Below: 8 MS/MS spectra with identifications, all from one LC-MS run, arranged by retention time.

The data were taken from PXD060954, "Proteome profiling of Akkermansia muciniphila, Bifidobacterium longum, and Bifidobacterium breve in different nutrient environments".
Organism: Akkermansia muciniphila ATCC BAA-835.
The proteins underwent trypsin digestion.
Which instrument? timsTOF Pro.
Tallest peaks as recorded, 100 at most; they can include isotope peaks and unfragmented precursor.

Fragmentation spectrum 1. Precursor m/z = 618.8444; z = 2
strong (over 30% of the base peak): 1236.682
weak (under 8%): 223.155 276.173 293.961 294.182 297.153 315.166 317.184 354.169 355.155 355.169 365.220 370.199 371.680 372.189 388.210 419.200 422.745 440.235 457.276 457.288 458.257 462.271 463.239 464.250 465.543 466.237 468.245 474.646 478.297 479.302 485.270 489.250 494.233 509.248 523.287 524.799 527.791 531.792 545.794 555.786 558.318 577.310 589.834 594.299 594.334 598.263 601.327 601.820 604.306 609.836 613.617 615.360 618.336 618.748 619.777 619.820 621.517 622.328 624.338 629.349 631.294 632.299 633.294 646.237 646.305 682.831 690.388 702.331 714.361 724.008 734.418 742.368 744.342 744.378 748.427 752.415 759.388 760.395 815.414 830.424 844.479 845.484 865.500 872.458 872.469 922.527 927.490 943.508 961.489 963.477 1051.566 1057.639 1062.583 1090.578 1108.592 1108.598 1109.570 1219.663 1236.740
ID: KGEGIHHIAFK
Confidence: 99%
Peaks accounted for: 294.18 -> y2+, 365.22 -> y3+, 478.30 -> y4+, 615.36 -> y5+, 752.42 -> y6+, 865.50 -> y7+, 922.53 -> y8+, 1051.57 -> y9+, 1108.59 -> y10+, 315.17 -> b3+, 372.19 -> b4+, 485.27 -> b5+, 622.33 -> b6+, 759.39 -> b7+, 872.47 -> b8+, 943.51 -> b9+, 1090.58 -> b10+, 545.79 -> b10++, 276.17 -> y2-H2O+, 297.15 -> b3-H2O+, 355.16 -> b4-NH3+, 468.25 -> b5-NH3+, 742.37 -> b7-NH3+, 371.68 -> b7-NH3++, 457.28 -> a5+, 594.33 -> a6+, 844.48 -> a8+, 1062.58 -> a10+, 609.84 -> precursor-H2O++, 1236.68 -> precursor+, 388.21 -> int. IHH, 479.30 -> y4+ 13C, 760.40 -> b7+ 13C, 845.48 -> a8+ 13C

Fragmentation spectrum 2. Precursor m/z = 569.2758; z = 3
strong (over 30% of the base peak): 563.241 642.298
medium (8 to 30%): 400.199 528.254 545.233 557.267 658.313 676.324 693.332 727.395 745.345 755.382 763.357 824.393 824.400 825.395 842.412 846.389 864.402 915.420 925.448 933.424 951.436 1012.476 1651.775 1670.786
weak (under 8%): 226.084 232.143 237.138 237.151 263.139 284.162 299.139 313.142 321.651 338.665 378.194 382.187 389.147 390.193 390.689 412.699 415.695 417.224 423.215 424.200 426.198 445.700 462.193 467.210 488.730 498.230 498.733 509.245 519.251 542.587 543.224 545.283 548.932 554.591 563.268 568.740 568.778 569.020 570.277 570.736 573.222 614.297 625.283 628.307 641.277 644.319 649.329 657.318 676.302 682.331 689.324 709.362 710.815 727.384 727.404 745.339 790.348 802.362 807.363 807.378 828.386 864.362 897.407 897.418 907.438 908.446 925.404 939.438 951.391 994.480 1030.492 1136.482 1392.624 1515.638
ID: HVYQNISTSLTDDGR
Confidence: 99%
Peaks accounted for: 232.14 -> y2+, 462.19 -> y4+, 563.24 -> y5+, 676.32 -> y6+, 338.67 -> y6++, 763.36 -> y7+, 864.40 -> y8+, 951.44 -> y9+, 400.20 -> b3+, 528.25 -> b4+, 642.30 -> b5+, 321.65 -> b5++, 755.38 -> b6+, 378.19 -> b6++, 842.41 -> b7+, 1030.49 -> b9+, 545.23 -> y5-H2O+, 658.31 -> y6-H2O+, 745.35 -> y7-H2O+, 846.39 -> y8-H2O+, 933.42 -> y9-H2O+, 313.14 -> b5-NH3++, 824.40 -> b7-H2O+, 925.45 -> b8-H2O+, 1012.48 -> b9-H2O+, 614.30 -> b11-NH3++, 727.38 -> a6+, 563.27 -> precursor-H2O+++, 263.14 -> int. VY

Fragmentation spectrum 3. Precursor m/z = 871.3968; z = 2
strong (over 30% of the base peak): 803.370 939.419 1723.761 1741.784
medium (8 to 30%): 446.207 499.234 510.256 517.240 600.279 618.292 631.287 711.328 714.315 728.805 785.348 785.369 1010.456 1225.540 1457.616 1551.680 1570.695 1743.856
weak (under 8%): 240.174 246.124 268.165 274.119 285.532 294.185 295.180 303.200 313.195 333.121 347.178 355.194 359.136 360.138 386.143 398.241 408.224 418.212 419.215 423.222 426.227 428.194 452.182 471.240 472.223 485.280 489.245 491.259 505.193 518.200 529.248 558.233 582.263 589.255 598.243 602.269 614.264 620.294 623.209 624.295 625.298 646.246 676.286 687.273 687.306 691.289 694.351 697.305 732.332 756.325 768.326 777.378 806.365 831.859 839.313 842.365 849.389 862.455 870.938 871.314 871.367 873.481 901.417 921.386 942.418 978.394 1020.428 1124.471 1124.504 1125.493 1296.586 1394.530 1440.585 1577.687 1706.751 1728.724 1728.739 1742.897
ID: ATLC[Carbamidomethyl]ATNAPMSNSEFK
Confidence: 99%
Peaks accounted for: 294.19 -> y2+, 423.22 -> y3+, 510.26 -> y4+, 624.30 -> y5+, 711.33 -> y6+, 842.37 -> y7+, 939.42 -> y8+, 1010.46 -> y9+, 1124.50 -> y10+, 1225.54 -> y11+, 1296.59 -> y12+, 728.81 -> y13++, 785.35 -> y14++, 446.21 -> b4+, 517.24 -> b5+, 618.29 -> b6+, 732.33 -> b7+, 803.37 -> b8+, 1551.68 -> y14-H2O+, 268.17 -> b3-H2O+, 428.19 -> b4-H2O+, 499.23 -> b5-H2O+, 600.28 -> b6-H2O+, 714.32 -> b7-H2O+, 785.37 -> b8-H2O+, 1577.69 -> b15-H2O+, 418.21 -> a4+, 489.25 -> a5+, 1741.78 -> precursor+, 246.12 -> int. LC[Carbamidomethyl]-CO, 274.12 -> int. LC[Carbamidomethyl], 333.12 -> int. C[Carbamidomethyl]AT, 646.25 -> int. PMSNSE, 419.22 -> a4+ 13C, 625.30 -> y5+ 13C

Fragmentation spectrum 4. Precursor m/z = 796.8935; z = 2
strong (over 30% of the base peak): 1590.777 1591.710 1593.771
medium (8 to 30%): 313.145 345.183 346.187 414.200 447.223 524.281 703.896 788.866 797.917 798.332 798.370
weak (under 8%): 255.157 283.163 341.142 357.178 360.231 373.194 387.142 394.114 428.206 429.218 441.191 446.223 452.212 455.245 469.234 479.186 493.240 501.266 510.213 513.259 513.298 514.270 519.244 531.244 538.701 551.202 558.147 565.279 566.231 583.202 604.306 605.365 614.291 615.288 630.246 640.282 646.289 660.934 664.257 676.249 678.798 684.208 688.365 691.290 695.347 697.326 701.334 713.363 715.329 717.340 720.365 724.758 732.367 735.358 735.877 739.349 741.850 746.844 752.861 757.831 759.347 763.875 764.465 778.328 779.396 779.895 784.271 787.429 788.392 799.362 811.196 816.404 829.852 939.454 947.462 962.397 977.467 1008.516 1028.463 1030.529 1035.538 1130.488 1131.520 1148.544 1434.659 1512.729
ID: SASVTGLDSSPEMIAK
Confidence: 90%
Peaks accounted for: 688.37 -> y6+, 977.47 -> y9+, 345.18 -> b4+, 446.22 -> b5+, 1131.52 -> b12+, 565.28 -> y11-H2O++, 428.21 -> b5-H2O+, 713.36 -> b8-H2O+, 788.39 -> precursor-NH3++

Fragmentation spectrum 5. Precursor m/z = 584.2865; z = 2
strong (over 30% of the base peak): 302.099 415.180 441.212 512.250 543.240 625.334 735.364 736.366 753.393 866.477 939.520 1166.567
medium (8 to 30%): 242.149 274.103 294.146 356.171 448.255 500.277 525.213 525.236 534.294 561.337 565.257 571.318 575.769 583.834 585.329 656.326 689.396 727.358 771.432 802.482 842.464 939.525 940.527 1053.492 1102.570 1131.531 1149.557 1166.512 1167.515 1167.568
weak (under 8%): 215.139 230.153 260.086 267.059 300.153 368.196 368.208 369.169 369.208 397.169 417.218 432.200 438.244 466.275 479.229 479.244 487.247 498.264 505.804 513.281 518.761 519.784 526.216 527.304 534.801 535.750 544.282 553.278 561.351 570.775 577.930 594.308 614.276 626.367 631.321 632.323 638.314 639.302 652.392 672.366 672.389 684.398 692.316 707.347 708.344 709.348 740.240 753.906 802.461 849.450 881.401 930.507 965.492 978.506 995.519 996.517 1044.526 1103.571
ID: DGELQLAFM[Oxidation]K
Confidence: 99%
Peaks accounted for: 294.15 -> y2+, 441.21 -> y3+, 512.25 -> y4+, 625.33 -> y5+, 753.39 -> y6+, 866.48 -> y7+, 995.52 -> y8+, 498.26 -> y8++, 302.10 -> b3+, 415.18 -> b4+, 543.24 -> b5+, 656.33 -> b6+, 727.36 -> b7+, 448.26 -> y4-CH4SO+, 561.34 -> y5-CH4SO+, 689.40 -> y6-CH4SO+, 802.48 -> y7-CH4SO+, 849.45 -> y7-NH3+, 397.17 -> b4-H2O+, 638.31 -> b6-H2O+, 639.30 -> b6-NH3+, 709.35 -> b7-H2O+, 274.10 -> a3+, 575.77 -> precursor-NH3++, 1167.57 -> precursor+, 242.15 -> int. LQ, 300.15 -> int. GEL, 479.23 -> int. LAFM[Oxidation], 996.52 -> y8+ 13C

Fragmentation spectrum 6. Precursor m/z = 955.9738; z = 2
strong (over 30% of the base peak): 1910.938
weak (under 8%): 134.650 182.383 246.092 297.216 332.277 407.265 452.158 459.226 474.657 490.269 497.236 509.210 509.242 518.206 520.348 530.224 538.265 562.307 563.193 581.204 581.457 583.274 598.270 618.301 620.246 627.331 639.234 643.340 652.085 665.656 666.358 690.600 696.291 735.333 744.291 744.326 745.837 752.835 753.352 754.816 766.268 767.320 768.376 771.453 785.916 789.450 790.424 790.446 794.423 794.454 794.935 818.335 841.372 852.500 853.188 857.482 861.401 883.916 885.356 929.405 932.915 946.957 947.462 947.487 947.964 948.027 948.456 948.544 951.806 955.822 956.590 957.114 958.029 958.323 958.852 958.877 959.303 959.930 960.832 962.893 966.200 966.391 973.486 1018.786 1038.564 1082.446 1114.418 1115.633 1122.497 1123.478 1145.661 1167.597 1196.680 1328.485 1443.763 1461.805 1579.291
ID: C[Carbamidomethyl]YQEGQTVRPGDLLFK
Confidence: 90%
Peaks accounted for: 407.27 -> y3+, 520.35 -> y4+, 789.45 -> y7+, 1145.66 -> y10+, 794.42 -> y14++, 452.16 -> b3+, 581.20 -> b4+, 766.27 -> b6+, 966.39 -> b8+, 1122.50 -> b9+, 696.29 -> b12++, 752.84 -> b13++, 771.45 -> y7-H2O+, 785.92 -> y14-NH3++, 563.19 -> b4-H2O+, 744.33 -> b13-NH3++, 946.96 -> precursor-H2O++, 1910.94 -> precursor+, 947.46 -> precursor-H2O++ 13C

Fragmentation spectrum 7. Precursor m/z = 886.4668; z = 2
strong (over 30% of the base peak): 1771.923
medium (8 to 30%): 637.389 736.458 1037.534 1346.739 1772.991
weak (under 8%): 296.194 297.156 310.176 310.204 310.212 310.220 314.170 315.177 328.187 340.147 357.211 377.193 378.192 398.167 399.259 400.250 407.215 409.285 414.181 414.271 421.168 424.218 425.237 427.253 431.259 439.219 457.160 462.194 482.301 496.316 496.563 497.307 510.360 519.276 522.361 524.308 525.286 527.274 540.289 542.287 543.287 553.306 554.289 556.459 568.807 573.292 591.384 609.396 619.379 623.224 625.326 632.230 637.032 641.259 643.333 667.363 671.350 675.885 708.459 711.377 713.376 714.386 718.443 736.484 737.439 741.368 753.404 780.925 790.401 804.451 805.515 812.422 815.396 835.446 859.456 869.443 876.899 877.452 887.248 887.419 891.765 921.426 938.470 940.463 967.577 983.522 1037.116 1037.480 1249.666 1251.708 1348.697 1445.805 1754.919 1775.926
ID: VKEGQTFFPLSVEYK
Confidence: 90%
Peaks accounted for: 310.18 -> y2+, 439.22 -> y3+, 625.33 -> y5+, 835.45 -> y7+, 357.21 -> b3+, 542.29 -> b5+, 643.33 -> b6+, 790.40 -> b7+, 667.36 -> b12++, 671.35 -> y11-NH3++, 877.45 -> precursor-H2O++, 1771.92 -> precursor+
Likely interfering peptide: VLDVPLVPGATPAPQGNK (2+, m/z 886.99): 328.19 -> b3+, 427.25 -> b4+, 524.31 -> b5+, 543.29 -> y5+, 637.39 -> b6+, 711.38 -> y7+, 736.46 -> b7+, 812.42 -> y8+, 1037.53 -> y11+, 1346.74 -> y14+, 1445.81 -> y15+

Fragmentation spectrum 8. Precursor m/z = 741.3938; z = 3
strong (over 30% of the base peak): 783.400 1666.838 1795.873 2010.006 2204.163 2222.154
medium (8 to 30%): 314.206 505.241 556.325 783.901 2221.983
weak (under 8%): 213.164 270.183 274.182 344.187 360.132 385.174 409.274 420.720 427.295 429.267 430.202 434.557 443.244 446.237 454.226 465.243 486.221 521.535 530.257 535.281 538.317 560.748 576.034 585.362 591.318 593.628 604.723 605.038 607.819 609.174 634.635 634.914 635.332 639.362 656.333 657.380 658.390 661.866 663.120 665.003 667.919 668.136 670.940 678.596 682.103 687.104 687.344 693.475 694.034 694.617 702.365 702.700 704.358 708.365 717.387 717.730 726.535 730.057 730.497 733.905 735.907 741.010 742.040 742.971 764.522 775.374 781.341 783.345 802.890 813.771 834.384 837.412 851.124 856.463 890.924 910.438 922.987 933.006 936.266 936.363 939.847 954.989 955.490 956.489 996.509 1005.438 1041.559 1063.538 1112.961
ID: VITIETPTGELVDHLVPM[Oxidation]NK
Confidence: 90%
Peaks accounted for: 505.24 -> y4+, 717.39 -> y6+, 591.32 -> y10++, 783.40 -> y14++, 1666.84 -> y15+, 1795.87 -> y16+, 954.99 -> y17++, 2010.01 -> y18+, 708.37 -> y19+++, 314.21 -> b3+, 427.30 -> b4+, 556.33 -> b5+, 657.38 -> b6+, 1041.56 -> b10+, 837.41 -> y7-NH3+, 922.99 -> y17-CH4SO++, 996.51 -> y18-H2O++, 409.27 -> b4-H2O+, 538.32 -> b5-H2O+, 639.36 -> b6-H2O+, 2222.15 -> precursor+, 465.24 -> int. LVDH, 783.90 -> y14++ 13C, 955.49 -> y17++ 13C